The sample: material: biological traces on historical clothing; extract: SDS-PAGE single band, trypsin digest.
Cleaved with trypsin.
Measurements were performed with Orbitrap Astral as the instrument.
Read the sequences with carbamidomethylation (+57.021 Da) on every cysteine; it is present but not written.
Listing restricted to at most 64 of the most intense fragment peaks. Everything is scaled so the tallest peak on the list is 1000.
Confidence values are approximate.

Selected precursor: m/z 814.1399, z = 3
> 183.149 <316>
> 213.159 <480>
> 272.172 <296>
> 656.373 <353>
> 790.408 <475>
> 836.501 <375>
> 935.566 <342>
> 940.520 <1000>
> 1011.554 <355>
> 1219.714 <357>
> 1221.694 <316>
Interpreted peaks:
ion	m/z
y2	272.17
y6	656.37
y9	940.52
y10	1011.55
y12	1221.69
b8	836.50
b9	935.57
b13	1219.71
int(LV)	213.16
Top candidate: LRPVEGALVLGGGPLAGQVEAIAPR
Estimated confidence: highly likely, 90%
Formula: C109H186N32O31 | Precursor error: +0.7 ppm | Cleavages seen: 7 of 24 | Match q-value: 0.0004 | Stretches of unproven order: L1-L8, L10-G13, P14-L15, G17-V19, E20-A23, P24-R25